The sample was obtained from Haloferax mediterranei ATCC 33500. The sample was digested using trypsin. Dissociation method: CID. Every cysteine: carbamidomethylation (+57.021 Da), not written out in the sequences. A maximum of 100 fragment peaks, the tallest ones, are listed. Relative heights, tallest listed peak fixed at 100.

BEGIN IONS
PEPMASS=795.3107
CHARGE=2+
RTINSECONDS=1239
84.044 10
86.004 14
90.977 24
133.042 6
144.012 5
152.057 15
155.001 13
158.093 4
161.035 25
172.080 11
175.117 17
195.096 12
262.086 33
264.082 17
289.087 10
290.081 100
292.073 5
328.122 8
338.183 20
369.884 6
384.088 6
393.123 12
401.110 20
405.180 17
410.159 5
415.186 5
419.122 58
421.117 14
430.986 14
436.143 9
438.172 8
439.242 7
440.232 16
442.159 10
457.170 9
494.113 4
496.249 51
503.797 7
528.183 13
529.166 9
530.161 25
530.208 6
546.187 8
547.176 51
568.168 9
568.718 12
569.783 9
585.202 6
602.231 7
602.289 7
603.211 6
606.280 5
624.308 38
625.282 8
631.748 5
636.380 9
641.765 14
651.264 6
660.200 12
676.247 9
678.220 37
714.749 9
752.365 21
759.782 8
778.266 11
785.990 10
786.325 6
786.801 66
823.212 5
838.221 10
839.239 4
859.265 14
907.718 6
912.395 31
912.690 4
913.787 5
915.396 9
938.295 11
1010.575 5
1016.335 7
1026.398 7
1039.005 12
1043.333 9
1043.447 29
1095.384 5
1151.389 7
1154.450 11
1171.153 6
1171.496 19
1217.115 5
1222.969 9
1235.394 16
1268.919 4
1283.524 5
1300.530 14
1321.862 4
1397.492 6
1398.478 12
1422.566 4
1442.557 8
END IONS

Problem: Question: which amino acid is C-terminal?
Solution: The residue is arginine (R).

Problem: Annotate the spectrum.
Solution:
175.117 → y1 +R
338.183 → y2 +Y
496.249 → y4 +GT
624.308 → y5 +Q
752.365 → y6 +Q
912.395 → y7 +C
1043.447 → y8 +M
1171.496 → y9 +Q
1300.530 → y10 +E
290.081 → b2 +CE
419.122 → b3 +E
547.176 → b4 +Q
678.220 → b5 +M
1151.389 → b9
158.093 → y1-17
1026.398 → y8-17
1283.524 → y10-17
641.765 → y10-18^2
401.110 → b3-18
529.166 → b4-18
1397.492 → b11-18
1398.478 → b11-17
133.042 → a1
262.086 → a2
786.801 → parent-17^2
84.044 → immonium E-18

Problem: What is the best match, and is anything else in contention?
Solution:
- CEEQMCQQGTYR, 0.99

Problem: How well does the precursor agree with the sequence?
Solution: Taking 795.3107 as the calculated m/z, the error equals 0.0 ppm.